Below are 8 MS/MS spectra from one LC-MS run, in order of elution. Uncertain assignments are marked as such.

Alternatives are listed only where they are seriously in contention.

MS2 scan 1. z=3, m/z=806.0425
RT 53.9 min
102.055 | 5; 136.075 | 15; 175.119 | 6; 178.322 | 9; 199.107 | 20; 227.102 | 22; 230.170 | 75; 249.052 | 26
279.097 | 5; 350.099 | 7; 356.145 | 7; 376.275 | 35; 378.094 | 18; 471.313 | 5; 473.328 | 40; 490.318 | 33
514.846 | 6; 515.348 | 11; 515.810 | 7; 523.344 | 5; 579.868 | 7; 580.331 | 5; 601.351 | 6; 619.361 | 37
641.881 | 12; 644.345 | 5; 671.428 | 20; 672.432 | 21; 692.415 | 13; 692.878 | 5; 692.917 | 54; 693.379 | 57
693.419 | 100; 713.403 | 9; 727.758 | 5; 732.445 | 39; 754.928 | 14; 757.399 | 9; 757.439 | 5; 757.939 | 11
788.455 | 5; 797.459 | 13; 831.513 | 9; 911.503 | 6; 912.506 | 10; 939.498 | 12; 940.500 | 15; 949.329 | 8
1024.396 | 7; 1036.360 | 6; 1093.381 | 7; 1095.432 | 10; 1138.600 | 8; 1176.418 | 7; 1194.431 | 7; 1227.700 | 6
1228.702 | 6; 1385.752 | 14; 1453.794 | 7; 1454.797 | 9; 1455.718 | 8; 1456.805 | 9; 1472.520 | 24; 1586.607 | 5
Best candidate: [TMT6plex]-SC[Methylthio]SM[Oxidation]T[Phospho]PDIHELVENIK[TMT6plex]
Match probability: 0.30
Other contenders: [TMT6plex]-SC[Methylthio]S[Phospho]M[Oxidation]TPDIHELVENIK[TMT6plex], 0.10; [TMT6plex]-S[Phospho]C[Methylthio]SM[Oxidation]TPDIHELVENIK[TMT6plex], 0.05
Identified fragments, assuming the first:
102.055 | 5 imm. E; 136.075 | 15 unknown; 175.119 | 6 unknown; 178.322 | 9 unknown; 199.107 | 20 unknown; 227.102 | 22 unknown; 230.170 | 75 whole tag; 249.052 | 26 unknown
279.097 | 5 unknown; 350.099 | 7 unknown; 356.145 | 7 unknown; 376.275 | 35 y1; 378.094 | 18 unknown; 471.313 | 5 unknown; 473.328 | 40 unknown; 490.318 | 33 unknown
514.846 | 6 unknown; 515.348 | 11 unknown; 515.810 | 7 unknown; 523.344 | 5 unknown; 579.868 | 7 unknown; 580.331 | 5 unknown; 601.351 | 6 unknown; 619.361 | 37 unknown
641.881 | 12 unknown; 644.345 | 5 unknown; 671.428 | 20 unknown; 672.432 | 21 unknown; 692.415 | 13 unknown; 692.878 | 5 unknown; 692.917 | 54 unknown; 693.379 | 57 unknown
693.419 | 100 unknown; 713.403 | 9 unknown; 727.758 | 5 unknown; 732.445 | 39 y4; 754.928 | 14 unknown; 757.399 | 9 unknown; 757.439 | 5 unknown; 757.939 | 11 unknown
788.455 | 5 unknown; 797.459 | 13 unknown; 831.513 | 9 y5; 911.503 | 6 unknown; 912.506 | 10 unknown; 939.498 | 12 unknown; 940.500 | 15 unknown; 949.329 | 8 unknown
1024.396 | 7 unknown; 1036.360 | 6 unknown; 1093.381 | 7 unknown; 1095.432 | 10 unknown; 1138.600 | 8 unknown; 1176.418 | 7 unknown; 1194.431 | 7 unknown; 1227.700 | 6 unknown
1228.702 | 6 unknown; 1385.752 | 14 unknown; 1453.794 | 7 unknown; 1454.797 | 9 unknown; 1455.718 | 8 unknown; 1456.805 | 9 unknown; 1472.520 | 24 unknown; 1586.607 | 5 unknown

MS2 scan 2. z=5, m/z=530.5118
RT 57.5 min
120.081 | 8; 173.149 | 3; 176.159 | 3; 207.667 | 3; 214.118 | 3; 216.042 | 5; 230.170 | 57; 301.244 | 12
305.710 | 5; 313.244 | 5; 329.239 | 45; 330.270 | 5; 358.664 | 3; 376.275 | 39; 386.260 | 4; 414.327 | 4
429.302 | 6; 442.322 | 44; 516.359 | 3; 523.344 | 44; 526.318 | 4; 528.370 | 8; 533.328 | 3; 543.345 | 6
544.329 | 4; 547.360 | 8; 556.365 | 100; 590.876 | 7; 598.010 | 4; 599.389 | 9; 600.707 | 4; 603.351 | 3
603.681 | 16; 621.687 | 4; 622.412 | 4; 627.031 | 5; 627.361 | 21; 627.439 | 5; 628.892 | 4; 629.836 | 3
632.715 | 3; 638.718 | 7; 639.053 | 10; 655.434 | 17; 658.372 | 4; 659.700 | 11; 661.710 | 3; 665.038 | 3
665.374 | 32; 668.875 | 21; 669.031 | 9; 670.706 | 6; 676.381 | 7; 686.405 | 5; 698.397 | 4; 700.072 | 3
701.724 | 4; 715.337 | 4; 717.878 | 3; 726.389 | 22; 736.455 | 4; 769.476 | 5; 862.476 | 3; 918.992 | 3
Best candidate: [TMT6plex]-VINVNAK[TMT6plex]N[Deamidated]Y[Phospho]K[TMT6plex]NVFK[TMT6plex]
Match probability: 0.85
Identified fragments:
120.081 | 8 imm. F; 173.149 | 3 unknown; 176.159 | 3 unknown; 207.667 | 3 unknown; 214.118 | 3 internal NV; 216.042 | 5 imm. Y(ph); 230.170 | 57 whole tag; 301.244 | 12 a1
305.710 | 5 unknown; 313.244 | 5 unknown; 329.239 | 45 b1; 330.270 | 5 unknown; 358.664 | 3 unknown; 376.275 | 39 y1; 386.260 | 4 unknown; 414.327 | 4 a2
429.302 | 6 internal AK[TMT6plex]; 442.322 | 44 b2; 516.359 | 3 unknown; 523.344 | 44 y2; 526.318 | 4 unknown; 528.370 | 8 a3; 533.328 | 3 unknown; 543.345 | 6 internal NAK[TMT6plex]
544.329 | 4 internal AK[TMT6plex]N[Deamidated]; 547.360 | 8 y5 2+; 556.365 | 100 b3; 590.876 | 7 b7-NH3 2+; 598.010 | 4 unknown; 599.389 | 9 b7 2+; 600.707 | 4 unknown; 603.351 | 3 unknown
603.681 | 16 y8 3+; 621.687 | 4 unknown; 622.412 | 4 y3; 627.031 | 5 unknown; 627.361 | 21 y9 3+; 627.439 | 5 a4; 628.892 | 4 unknown; 629.836 | 3 unknown
632.715 | 3 unknown; 638.718 | 7 unknown; 639.053 | 10 unknown; 655.434 | 17 b4; 658.372 | 4 internal NAK[TMT6plex]N[Deamidated]; 659.700 | 11 unknown; 661.710 | 3 unknown; 665.038 | 3 unknown
665.374 | 32 y10 3+; 668.875 | 21 y6 2+; 669.031 | 9 unknown; 670.706 | 6 unknown; 676.381 | 7 b11 3+; 686.405 | 5 unknown; 698.397 | 4 y11 3+; 700.072 | 3 unknown
701.724 | 4 unknown; 715.337 | 4 internal Y[Phospho]K[TMT6plex]N; 717.878 | 3 y7-NH3 2+; 726.389 | 22 y7 2+; 736.455 | 4 y4; 769.476 | 5 b5; 862.476 | 3 unknown; 918.992 | 3 unknown

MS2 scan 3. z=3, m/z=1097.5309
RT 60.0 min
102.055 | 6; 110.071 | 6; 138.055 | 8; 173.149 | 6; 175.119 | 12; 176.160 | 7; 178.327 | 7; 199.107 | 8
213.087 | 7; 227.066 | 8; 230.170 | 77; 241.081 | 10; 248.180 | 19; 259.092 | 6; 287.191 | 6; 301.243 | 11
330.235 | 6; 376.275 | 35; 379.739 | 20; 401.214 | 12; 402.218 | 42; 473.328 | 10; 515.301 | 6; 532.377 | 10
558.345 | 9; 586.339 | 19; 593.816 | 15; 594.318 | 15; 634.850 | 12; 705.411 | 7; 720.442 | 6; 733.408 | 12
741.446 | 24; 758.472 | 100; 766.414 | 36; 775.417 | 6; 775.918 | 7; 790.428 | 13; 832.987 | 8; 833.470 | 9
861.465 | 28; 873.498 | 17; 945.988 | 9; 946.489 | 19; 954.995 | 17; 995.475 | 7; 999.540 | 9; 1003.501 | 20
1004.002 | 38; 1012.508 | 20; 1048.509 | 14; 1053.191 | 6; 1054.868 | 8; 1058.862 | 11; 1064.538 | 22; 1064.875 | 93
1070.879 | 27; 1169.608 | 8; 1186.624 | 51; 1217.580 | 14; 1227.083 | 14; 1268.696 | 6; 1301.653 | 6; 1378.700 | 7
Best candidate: [TMT6plex]-GDLAFGAPGPRPPS[Phospho]PFDDPTDDPERK[TMT6plex] via the M+1 peak
Match probability: 0.99
Identified fragments:
102.055 | 6 imm. E; 110.071 | 6 unknown; 138.055 | 8 unknown; 173.149 | 6 unknown; 175.119 | 12 unknown; 176.160 | 7 unknown; 178.327 | 7 unknown; 199.107 | 8 internal PT
213.087 | 7 internal DP; 227.066 | 8 unknown; 230.170 | 77 whole tag; 241.081 | 10 unknown; 248.180 | 19 unknown; 259.092 | 6 unknown; 287.191 | 6 b1; 301.243 | 11 unknown
330.235 | 6 unknown; 376.275 | 35 y1; 379.739 | 20 y4 2+; 401.214 | 12 unknown; 402.218 | 42 b2; 473.328 | 10 unknown; 515.301 | 6 b3; 532.377 | 10 y2
558.345 | 9 a4; 586.339 | 19 b4; 593.816 | 15 y8 2+; 594.318 | 15 y8 2+ isotope; 634.850 | 12 b11 2+; 705.411 | 7 a5; 720.442 | 6 unknown; 733.408 | 12 b5
741.446 | 24 y4-NH3; 758.472 | 100 y4; 766.414 | 36 b14-H3PO4 2+; 775.417 | 6 unknown; 775.918 | 7 unknown; 790.428 | 13 b6; 832.987 | 8 unknown; 833.470 | 9 a7
861.465 | 28 b7; 873.498 | 17 y5; 945.988 | 9 b17-H3PO4 2+; 946.489 | 19 b17-H3PO4 2+ isotope; 954.995 | 17 unknown; 995.475 | 7 unknown; 999.540 | 9 unknown; 1003.501 | 20 b18-H3PO4 2+
1004.002 | 38 b18-H3PO4 2+ isotope; 1012.508 | 20 unknown; 1048.509 | 14 unknown; 1053.191 | 6 unknown; 1054.868 | 8 unknown; 1058.862 | 11 unknown; 1064.538 | 22 p-H3PO4 3+; 1064.875 | 93 p-H3PO4 3+ isotope
1070.879 | 27 unknown; 1169.608 | 8 y8-NH3; 1186.624 | 51 y8; 1217.580 | 14 b22-H3PO4 2+; 1227.083 | 14 unknown; 1268.696 | 6 b11; 1301.653 | 6 y9; 1378.700 | 7 unknown

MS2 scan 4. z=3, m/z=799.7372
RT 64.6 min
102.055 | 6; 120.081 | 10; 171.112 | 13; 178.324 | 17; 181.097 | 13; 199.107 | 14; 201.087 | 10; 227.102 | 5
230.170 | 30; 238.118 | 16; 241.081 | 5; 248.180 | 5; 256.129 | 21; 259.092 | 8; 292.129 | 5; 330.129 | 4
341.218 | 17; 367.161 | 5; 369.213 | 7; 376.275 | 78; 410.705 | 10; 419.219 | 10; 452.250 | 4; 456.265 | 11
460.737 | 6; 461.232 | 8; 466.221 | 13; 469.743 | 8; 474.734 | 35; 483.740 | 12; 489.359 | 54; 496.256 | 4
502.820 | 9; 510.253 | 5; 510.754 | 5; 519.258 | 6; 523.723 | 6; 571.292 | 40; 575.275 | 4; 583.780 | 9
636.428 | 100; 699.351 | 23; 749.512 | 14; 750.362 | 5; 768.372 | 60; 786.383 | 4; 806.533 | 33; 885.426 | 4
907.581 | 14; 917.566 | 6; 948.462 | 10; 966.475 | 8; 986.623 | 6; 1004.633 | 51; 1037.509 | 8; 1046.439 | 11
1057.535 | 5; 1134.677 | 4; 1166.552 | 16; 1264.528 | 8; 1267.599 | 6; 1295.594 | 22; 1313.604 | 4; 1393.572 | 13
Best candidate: [TMT6plex]-PEDQS[Phospho]PTAEEPTGIFLK[TMT6plex]
Match probability: 0.85
Other contenders: [TMT6plex]-PEDQSPT[Phospho]AEEPTGIFLK[TMT6plex], 0.10
Identified fragments, assuming the first:
102.055 | 6 imm. E; 120.081 | 10 imm. F; 171.112 | 13 internal GI; 178.324 | 17 unknown; 181.097 | 13 internal PT-H2O; 199.107 | 14 internal PT; 201.087 | 10 internal AE; 227.102 | 5 internal EP
230.170 | 30 whole tag; 238.118 | 16 internal PTG-H2O; 241.081 | 5 internal EE-H2O; 248.180 | 5 unknown; 256.129 | 21 internal PTG; 259.092 | 8 internal EE; 292.129 | 5 unknown; 330.129 | 4 internal AEE
341.218 | 17 unknown; 367.161 | 5 unknown; 369.213 | 7 internal PTGI; 376.275 | 78 y1; 410.705 | 10 unknown; 419.219 | 10 unknown; 452.250 | 4 unknown; 456.265 | 11 b2
460.737 | 6 unknown; 461.232 | 8 unknown; 466.221 | 13 unknown; 469.743 | 8 unknown; 474.734 | 35 unknown; 483.740 | 12 unknown; 489.359 | 54 y2; 496.256 | 4 unknown
502.820 | 9 y7 2+; 510.253 | 5 unknown; 510.754 | 5 unknown; 519.258 | 6 unknown; 523.723 | 6 unknown; 571.292 | 40 b3; 575.275 | 4 unknown; 583.780 | 9 unknown
636.428 | 100 y3; 699.351 | 23 b4; 749.512 | 14 y4; 750.362 | 5 unknown; 768.372 | 60 b5-H3PO4; 786.383 | 4 unknown; 806.533 | 33 y5; 885.426 | 4 unknown
907.581 | 14 y6; 917.566 | 6 unknown; 948.462 | 10 unknown; 966.475 | 8 b7-H3PO4; 986.623 | 6 y7-H2O; 1004.633 | 51 y7; 1037.509 | 8 b8-H3PO4; 1046.439 | 11 b7-H2O
1057.535 | 5 unknown; 1134.677 | 4 unknown; 1166.552 | 16 b9-H3PO4; 1264.528 | 8 b9; 1267.599 | 6 unknown; 1295.594 | 22 b10-H3PO4; 1313.604 | 4 unknown; 1393.572 | 13 b10

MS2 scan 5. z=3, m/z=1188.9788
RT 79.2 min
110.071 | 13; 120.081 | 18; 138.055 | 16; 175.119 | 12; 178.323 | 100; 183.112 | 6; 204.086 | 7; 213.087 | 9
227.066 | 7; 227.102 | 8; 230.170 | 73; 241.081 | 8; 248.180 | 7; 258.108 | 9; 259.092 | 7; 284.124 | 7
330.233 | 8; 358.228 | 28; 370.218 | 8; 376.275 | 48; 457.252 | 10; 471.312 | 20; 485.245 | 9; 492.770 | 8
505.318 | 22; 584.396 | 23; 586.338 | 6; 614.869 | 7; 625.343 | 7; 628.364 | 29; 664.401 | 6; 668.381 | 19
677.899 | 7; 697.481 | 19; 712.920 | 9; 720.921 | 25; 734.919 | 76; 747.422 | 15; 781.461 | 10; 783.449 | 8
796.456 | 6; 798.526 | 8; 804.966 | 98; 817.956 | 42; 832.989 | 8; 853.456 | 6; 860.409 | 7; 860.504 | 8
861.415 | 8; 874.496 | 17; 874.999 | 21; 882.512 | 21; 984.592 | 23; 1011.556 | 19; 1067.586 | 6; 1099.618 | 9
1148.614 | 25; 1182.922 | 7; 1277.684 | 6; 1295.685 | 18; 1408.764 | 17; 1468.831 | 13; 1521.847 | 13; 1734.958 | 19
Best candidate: [TMT6plex]-QLLLTADDRVNPC[Methylthio]IGGVILFHETLYEK[TMT6plex] via the M+3 peak
Match probability: 0.99
Identified fragments:
110.071 | 13 imm. H; 120.081 | 18 imm. F; 138.055 | 16 unknown; 175.119 | 12 unknown; 178.323 | 100 unknown; 183.112 | 6 unknown; 204.086 | 7 unknown; 213.087 | 9 unknown
227.066 | 7 unknown; 227.102 | 8 unknown; 230.170 | 73 whole tag; 241.081 | 8 unknown; 248.180 | 7 unknown; 258.108 | 9 unknown; 259.092 | 7 unknown; 284.124 | 7 unknown
330.233 | 8 a1; 358.228 | 28 b1; 370.218 | 8 internal RVN; 376.275 | 48 y1; 457.252 | 10 unknown; 471.312 | 20 b2; 485.245 | 9 internal DRVN; 492.770 | 8 unknown
505.318 | 22 y2; 584.396 | 23 b3; 586.338 | 6 unknown; 614.869 | 7 unknown; 625.343 | 7 unknown; 628.364 | 29 b9 2+; 664.401 | 6 unknown; 668.381 | 19 y3
677.899 | 7 b10 2+; 697.481 | 19 b4; 712.920 | 9 unknown; 720.921 | 25 unknown; 734.919 | 76 b11 2+; 747.422 | 15 unknown; 781.461 | 10 y4; 783.449 | 8 b12 2+
796.456 | 6 unknown; 798.526 | 8 b5; 804.966 | 98 unknown; 817.956 | 42 unknown; 832.989 | 8 unknown; 853.456 | 6 unknown; 860.409 | 7 unknown; 860.504 | 8 unknown
861.415 | 8 unknown; 874.496 | 17 unknown; 874.999 | 21 unknown; 882.512 | 21 y5; 984.592 | 23 b7; 1011.556 | 19 y6; 1067.586 | 6 unknown; 1099.618 | 9 b8
1148.614 | 25 y7; 1182.922 | 7 unknown; 1277.684 | 6 unknown; 1295.685 | 18 y8; 1408.764 | 17 y9; 1468.831 | 13 b11; 1521.847 | 13 y10; 1734.958 | 19 y13

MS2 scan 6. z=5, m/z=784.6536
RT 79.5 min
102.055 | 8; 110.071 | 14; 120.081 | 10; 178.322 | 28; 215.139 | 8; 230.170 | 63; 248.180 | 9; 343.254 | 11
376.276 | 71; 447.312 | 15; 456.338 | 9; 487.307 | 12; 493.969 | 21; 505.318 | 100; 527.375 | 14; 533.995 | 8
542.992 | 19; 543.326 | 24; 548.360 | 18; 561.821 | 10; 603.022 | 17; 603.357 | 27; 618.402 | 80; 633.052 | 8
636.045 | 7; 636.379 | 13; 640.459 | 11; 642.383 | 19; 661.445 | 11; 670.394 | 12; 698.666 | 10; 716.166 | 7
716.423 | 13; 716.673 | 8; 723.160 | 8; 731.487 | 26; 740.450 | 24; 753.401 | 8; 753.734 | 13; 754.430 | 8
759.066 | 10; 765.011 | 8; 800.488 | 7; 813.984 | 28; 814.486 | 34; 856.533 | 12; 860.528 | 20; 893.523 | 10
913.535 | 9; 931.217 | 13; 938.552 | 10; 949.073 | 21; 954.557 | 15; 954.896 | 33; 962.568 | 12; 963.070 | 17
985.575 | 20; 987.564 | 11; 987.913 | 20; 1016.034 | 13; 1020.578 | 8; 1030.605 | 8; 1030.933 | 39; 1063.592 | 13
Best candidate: [TMT6plex]-LLALSQ[Deamidated]EHK[TMT6plex]FPT[Phospho]VPTK[TMT6plex]SELAVEILEK[TMT6plex] via the M+1 peak
Match probability: 0.90
Identified fragments:
102.055 | 8 imm. E; 110.071 | 14 imm. H; 120.081 | 10 imm. F; 178.322 | 28 unknown; 215.139 | 8 unknown; 230.170 | 63 whole tag; 248.180 | 9 unknown; 343.254 | 11 b1
376.276 | 71 y1; 447.312 | 15 unknown; 456.338 | 9 b2; 487.307 | 12 y2-H2O; 493.969 | 21 b9 3+; 505.318 | 100 y2; 527.375 | 14 b3; 533.995 | 8 unknown
542.992 | 19 b10 3+; 543.326 | 24 b10 3+ isotope; 548.360 | 18 unknown; 561.821 | 10 b8 2+; 603.022 | 17 unknown; 603.357 | 27 unknown; 618.402 | 80 y3; 633.052 | 8 unknown
636.045 | 7 unknown; 636.379 | 13 unknown; 640.459 | 11 b4; 642.383 | 19 unknown; 661.445 | 11 unknown; 670.394 | 12 unknown; 698.666 | 10 unknown; 716.166 | 7 unknown
716.423 | 13 unknown; 716.673 | 8 unknown; 723.160 | 8 unknown; 731.487 | 26 y4; 740.450 | 24 b9 2+; 753.401 | 8 unknown; 753.734 | 13 unknown; 754.430 | 8 unknown
759.066 | 10 unknown; 765.011 | 8 unknown; 800.488 | 7 unknown; 813.984 | 28 b10 2+; 814.486 | 34 b10 2+ isotope; 856.533 | 12 b6; 860.528 | 20 y5; 893.523 | 10 unknown
913.535 | 9 unknown; 931.217 | 13 unknown; 938.552 | 10 unknown; 949.073 | 21 y13-H2O 2+; 954.557 | 15 unknown; 954.896 | 33 unknown; 962.568 | 12 unknown; 963.070 | 17 unknown
985.575 | 20 b7; 987.564 | 11 unknown; 987.913 | 20 unknown; 1016.034 | 13 unknown; 1020.578 | 8 unknown; 1030.605 | 8 unknown; 1030.933 | 39 unknown; 1063.592 | 13 unknown

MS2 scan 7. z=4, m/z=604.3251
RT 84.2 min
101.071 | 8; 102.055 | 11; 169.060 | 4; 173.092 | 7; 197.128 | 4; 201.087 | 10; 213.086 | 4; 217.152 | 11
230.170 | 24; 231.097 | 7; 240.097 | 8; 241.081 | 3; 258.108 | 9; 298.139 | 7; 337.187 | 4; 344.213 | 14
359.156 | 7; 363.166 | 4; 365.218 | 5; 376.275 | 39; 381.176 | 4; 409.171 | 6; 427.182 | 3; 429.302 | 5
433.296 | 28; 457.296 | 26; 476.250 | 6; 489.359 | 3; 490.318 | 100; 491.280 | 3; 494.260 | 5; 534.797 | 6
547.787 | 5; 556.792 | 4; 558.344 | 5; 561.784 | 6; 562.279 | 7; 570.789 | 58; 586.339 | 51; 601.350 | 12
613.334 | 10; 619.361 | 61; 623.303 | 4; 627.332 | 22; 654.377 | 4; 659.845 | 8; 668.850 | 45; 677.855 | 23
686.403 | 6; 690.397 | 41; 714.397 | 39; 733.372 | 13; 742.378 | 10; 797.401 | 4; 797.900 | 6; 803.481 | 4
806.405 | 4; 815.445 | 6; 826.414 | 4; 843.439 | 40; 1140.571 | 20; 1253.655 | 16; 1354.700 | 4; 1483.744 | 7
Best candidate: [TMT6plex]-NLQ[Ammonia-loss]QEISDLTEQIAEGGK[TMT6plex]
Match probability: 0.35
Other contenders: [TMT6plex]-NLQQ[Ammonia-loss]EISDLTEQIAEGGK[TMT6plex], 0.35
Identified fragments, assuming the first:
101.071 | 8 imm. Q; 102.055 | 11 imm. E; 169.060 | 4 unknown; 173.092 | 7 internal AE-CO; 197.128 | 4 unknown; 201.087 | 10 internal AE; 213.086 | 4 internal TE-H2O; 217.152 | 11 y2 2+
230.170 | 24 whole tag; 231.097 | 7 internal TE; 240.097 | 8 internal Q[Ammonia-loss]Q; 241.081 | 3 unknown; 258.108 | 9 internal QE; 298.139 | 7 unknown; 337.187 | 4 y5-NH3 2+; 344.213 | 14 b1
359.156 | 7 internal TEQ; 363.166 | 4 unknown; 365.218 | 5 unknown; 376.275 | 39 y1; 381.176 | 4 unknown; 409.171 | 6 unknown; 427.182 | 3 unknown; 429.302 | 5 a2
433.296 | 28 y2; 457.296 | 26 b2; 476.250 | 6 unknown; 489.359 | 3 unknown; 490.318 | 100 y3; 491.280 | 3 unknown; 494.260 | 5 unknown; 534.797 | 6 unknown
547.787 | 5 unknown; 556.792 | 4 unknown; 558.344 | 5 unknown; 561.784 | 6 unknown; 562.279 | 7 unknown; 570.789 | 58 unknown; 586.339 | 51 unknown; 601.350 | 12 y4-H2O
613.334 | 10 unknown; 619.361 | 61 y4; 623.303 | 4 unknown; 627.332 | 22 unknown; 654.377 | 4 unknown; 659.845 | 8 unknown; 668.850 | 45 unknown; 677.855 | 23 unknown
686.403 | 6 unknown; 690.397 | 41 y5; 714.397 | 39 unknown; 733.372 | 13 unknown; 742.378 | 10 unknown; 797.401 | 4 unknown; 797.900 | 6 unknown; 803.481 | 4 y6
806.405 | 4 unknown; 815.445 | 6 unknown; 826.414 | 4 unknown; 843.439 | 40 unknown; 1140.571 | 20 b8; 1253.655 | 16 b9; 1354.700 | 4 b10; 1483.744 | 7 b11

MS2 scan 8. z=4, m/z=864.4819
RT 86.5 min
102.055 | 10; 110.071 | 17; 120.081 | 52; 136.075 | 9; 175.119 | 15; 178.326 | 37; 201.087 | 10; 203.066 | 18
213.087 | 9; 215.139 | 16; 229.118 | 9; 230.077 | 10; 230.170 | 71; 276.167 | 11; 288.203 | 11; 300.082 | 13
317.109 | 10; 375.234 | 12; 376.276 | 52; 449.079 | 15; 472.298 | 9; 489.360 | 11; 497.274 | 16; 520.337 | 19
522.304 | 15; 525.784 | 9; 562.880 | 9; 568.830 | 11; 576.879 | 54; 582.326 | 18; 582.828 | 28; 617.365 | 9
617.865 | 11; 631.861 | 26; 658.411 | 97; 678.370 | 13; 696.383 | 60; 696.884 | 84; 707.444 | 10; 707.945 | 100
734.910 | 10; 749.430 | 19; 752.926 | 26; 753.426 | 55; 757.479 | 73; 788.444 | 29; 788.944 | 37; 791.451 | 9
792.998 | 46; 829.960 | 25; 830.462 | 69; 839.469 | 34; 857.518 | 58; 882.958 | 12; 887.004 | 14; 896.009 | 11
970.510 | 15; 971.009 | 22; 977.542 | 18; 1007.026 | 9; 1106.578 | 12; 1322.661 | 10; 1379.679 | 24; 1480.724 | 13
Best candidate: [TMT6plex]-K[TMT6plex]LQPNLYVVAELFTGSEELDNIFVTR via the M+1 peak
Match probability: 0.99
Identified fragments:
102.055 | 10 imm. E; 110.071 | 17 unknown; 120.081 | 52 imm. F; 136.075 | 9 imm. Y; 175.119 | 15 y1; 178.326 | 37 unknown; 201.087 | 10 unknown; 203.066 | 18 unknown
213.087 | 9 unknown; 215.139 | 16 unknown; 229.118 | 9 unknown; 230.077 | 10 unknown; 230.170 | 71 whole tag; 276.167 | 11 y2; 288.203 | 11 unknown; 300.082 | 13 unknown
317.109 | 10 unknown; 375.234 | 12 y3; 376.276 | 52 unknown; 449.079 | 15 unknown; 472.298 | 9 unknown; 489.360 | 11 unknown; 497.274 | 16 unknown; 520.337 | 19 b5 2+
522.304 | 15 y4; 525.784 | 9 unknown; 562.880 | 9 unknown; 568.830 | 11 unknown; 576.879 | 54 b6 2+; 582.326 | 18 unknown; 582.828 | 28 unknown; 617.365 | 9 unknown
617.865 | 11 unknown; 631.861 | 26 unknown; 658.411 | 97 b7 2+; 678.370 | 13 unknown; 696.383 | 60 unknown; 696.884 | 84 unknown; 707.444 | 10 unknown; 707.945 | 100 b8 2+
734.910 | 10 unknown; 749.430 | 19 y6; 752.926 | 26 unknown; 753.426 | 55 unknown; 757.479 | 73 b9 2+; 788.444 | 29 unknown; 788.944 | 37 unknown; 791.451 | 9 unknown
792.998 | 46 b10 2+; 829.960 | 25 unknown; 830.462 | 69 unknown; 839.469 | 34 unknown; 857.518 | 58 b11 2+; 882.958 | 12 unknown; 887.004 | 14 unknown; 896.009 | 11 unknown
970.510 | 15 unknown; 971.009 | 22 unknown; 977.542 | 18 y8; 1007.026 | 9 unknown; 1106.578 | 12 y9; 1322.661 | 10 y11; 1379.679 | 24 y12; 1480.724 | 13 y13

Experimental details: The sample is from Mus musculus. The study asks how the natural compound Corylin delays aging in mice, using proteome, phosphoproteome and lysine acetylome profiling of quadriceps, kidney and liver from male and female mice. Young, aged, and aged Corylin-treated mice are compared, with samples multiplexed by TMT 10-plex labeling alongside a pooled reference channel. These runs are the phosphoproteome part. Conditions of this sample: strain: C57BL/6J; material: quadriceps muscle; extract: TiO2 phosphopeptide enrichment (acetyl-lysine flow-through); sex: female; mixed groups: young, aged, aged + Corylin, pooled reference. Proteolysis: trypsin. Tandem mass spectra were obtained on Orbitrap Fusion Lumos.